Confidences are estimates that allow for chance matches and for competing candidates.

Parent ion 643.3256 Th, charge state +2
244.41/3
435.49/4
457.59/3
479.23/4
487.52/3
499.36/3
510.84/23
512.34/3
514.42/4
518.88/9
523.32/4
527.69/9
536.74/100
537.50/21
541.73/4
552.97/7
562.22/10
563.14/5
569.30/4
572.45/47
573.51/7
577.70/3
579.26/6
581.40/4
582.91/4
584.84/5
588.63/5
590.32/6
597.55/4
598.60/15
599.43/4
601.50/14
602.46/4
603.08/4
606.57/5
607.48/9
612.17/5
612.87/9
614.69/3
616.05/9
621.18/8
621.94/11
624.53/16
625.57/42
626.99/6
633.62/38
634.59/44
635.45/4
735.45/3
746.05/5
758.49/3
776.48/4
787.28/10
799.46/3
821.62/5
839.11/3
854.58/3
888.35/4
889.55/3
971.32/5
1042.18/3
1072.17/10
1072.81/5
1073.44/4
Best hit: AAAPSTSVNGDAPK
Confidence in the match: 99%
Other contenders: -
Mods: none; Formula: C53H88N16O21; Precursor mass error: +4.4 ppm; Explained intensity: 40%; Source protein: C3H1-type domain-containing protein (M408DRAFT_19456, A0A0C2Y0E0); Position in protein: 776-789; Taxon: Serendipita vermifera; Precursor neutral mass: 1284.637 Da; Residues whose order the peaks leave open: P4-S5, S7-V8, G10-D11, A12-K14
Assigned peaks: 601.50 = y6, 787.28 = y8, 888.35 = y9, 1072.17 = y11, 536.74 = y11^2, 572.45 = y12^2, 499.36 = b6, 799.46 = b9, 971.32 = b11, 527.69 = y11-H2O^2, 634.59 = p-H2O^2, 602.46 = y6 M+1

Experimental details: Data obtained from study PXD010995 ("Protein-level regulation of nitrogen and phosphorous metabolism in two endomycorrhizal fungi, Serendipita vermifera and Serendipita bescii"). The specimen is from Serendipita vermifera MAFF 305830. Experimental condition: method: 2D LC-MS/MS, LTQ Orbitrap. Proteolysis was carried out with trypsin. Low-resolution MS/MS; allow 0.5 m/z on fragment masses.